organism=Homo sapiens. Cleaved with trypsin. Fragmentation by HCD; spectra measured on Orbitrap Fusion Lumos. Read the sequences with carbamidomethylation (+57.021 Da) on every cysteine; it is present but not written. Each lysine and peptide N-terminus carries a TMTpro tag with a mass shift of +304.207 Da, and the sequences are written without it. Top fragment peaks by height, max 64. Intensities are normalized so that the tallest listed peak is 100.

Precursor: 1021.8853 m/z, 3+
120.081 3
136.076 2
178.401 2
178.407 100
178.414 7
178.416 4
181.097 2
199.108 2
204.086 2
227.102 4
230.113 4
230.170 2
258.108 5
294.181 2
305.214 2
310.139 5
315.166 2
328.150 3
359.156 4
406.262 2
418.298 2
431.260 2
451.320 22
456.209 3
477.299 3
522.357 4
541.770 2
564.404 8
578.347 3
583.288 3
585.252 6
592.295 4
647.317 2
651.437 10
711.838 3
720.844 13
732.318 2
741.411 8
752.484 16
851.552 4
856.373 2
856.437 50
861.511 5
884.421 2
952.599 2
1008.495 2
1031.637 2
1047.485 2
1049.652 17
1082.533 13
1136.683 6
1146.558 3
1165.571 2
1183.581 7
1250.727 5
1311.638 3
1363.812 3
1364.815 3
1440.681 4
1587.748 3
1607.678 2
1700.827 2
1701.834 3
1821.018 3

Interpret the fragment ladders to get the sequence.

The 3+ precursor at m/z 1021.8853 corresponds to a neutral mass of 3062.634 Da.

y series, C-terminal end first, starting from the mass of water plus a proton (19.018):
y1 451.320: +432.302 = K(+304.21)
y2 564.404: +113.084 = L/I
y3 651.437: +87.033 = S
y4 752.484: +101.047 = T
y5 851.552: +99.068 = V
y6 952.599: +101.047 = T
y7 1049.652: +97.053 = P
y8 1136.683: +87.031 = S
y9 1250.727: +114.044 = N
y10 1363.812: +113.085 = L/I
Interval from the last y ion to the full peptide (MH+): 1699.83 = a stretch of undetermined residues

The b series is read from the N-terminus and starts from a proton (1.007):
b1 406.262: +405.255 = T with the terminal +304.21
b2 477.299: +71.037 = A
b3 578.347: +101.048 = T
b4 741.411: +163.064 = Y
b5 856.437: +115.026 = D
b7 1082.533: +226.096 = a mass that would fit E + P
b8 1183.581: +101.048 = T
b9 1311.638: +128.057 = Q
b10 1440.681: +129.043 = E
b11 1587.748: +147.067 = F
b12 1700.827: +113.079 = L/I

Sequence with mass gaps: TATYD[gap 226.096]TQEFLLNSPTVTSLK. Mass does not tell L from I, so L stands for either.

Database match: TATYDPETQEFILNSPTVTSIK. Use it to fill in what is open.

226.096 = PE (calculated 226.095)
Total: 3062.631 Da calculated, 3062.634 Da from the precursor.

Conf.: 99%
Peak identities: 451.32 [y1] | 564.40 [y2] | 651.44 [y3] | 752.48 [y4] | 851.55 [y5] | 952.60 [y6] | 1049.65 [y7] | 1136.68 [y8] | 1250.73 [y9] | 1363.81 [y10] | 406.26 [b1] | 477.30 [b2] | 578.35 [b3] | 741.41 [b4] | 856.44 [b5] | 1082.53 [b7] | 1183.58 [b8] | 1311.64 [b9] | 1440.68 [b10] | 1587.75 [b11] | 1700.83 [b12] | 1031.64 [y7-H2O] | 1165.57 [b8-H2O] | 181.10 [int. PT-H2O] | 199.11 [int. PT] | 227.10 [int. PE] | 230.11 [int. TQ] | 258.11 [int. QE] | 310.14 [int. PET-H2O] | 315.17 [int. LNS] | 328.15 [int. PET] | 359.16 [int. ETQ] | 456.21 [int. PETQ] | 585.25 [int. PETQE] | 732.32 [int. PETQEF] | 120.08 [F immonium] | 136.08 [Y immonium] | 305.21 [cleaved tag] | 1364.82 [y10 isotope] | 1701.83 [b12 isotope]